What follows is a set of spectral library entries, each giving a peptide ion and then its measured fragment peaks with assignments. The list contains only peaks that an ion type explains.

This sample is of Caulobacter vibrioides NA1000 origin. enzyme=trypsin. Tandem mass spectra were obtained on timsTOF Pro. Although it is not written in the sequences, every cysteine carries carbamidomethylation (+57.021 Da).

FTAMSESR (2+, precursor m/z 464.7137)
231.111 4 b2-H2O
320.158 3 b3
391.196 5 y3
419.161 5 int AMSE
461.205 12 y4-NH3
478.228 31 y4
591.254 8 y5-H2O
609.267 15 y5
680.300 100 y6
763.338 4 y7-H2O
781.350 52 y7
Posterior probability: 0.99

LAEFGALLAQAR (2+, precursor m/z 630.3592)
205.095 3 int FG
229.127 2 y2-NH3
276.136 6 int FGA
314.167 3 b3
334.140 4 int EFG
374.213 9 y3
405.175 3 int AEFG
426.271 4 int LLAQ
433.245 4 a4
445.250 44 y4
461.242 2 b4
473.777 3 y9^2+
500.250 5 b5-H2O
518.263 6 b5
558.335 61 y5
561.304 3 a6
589.296 5 b6
671.418 60 y6
684.378 2 b7-H2O
702.382 4 b7
742.456 39 y7
799.479 100 y8
886.506 3 b9
929.523 4 y9-NH3
946.543 49 y9
1057.588 8 y10-H2O
1075.587 22 y10
1146.627 12 y11
Posterior probability: 0.99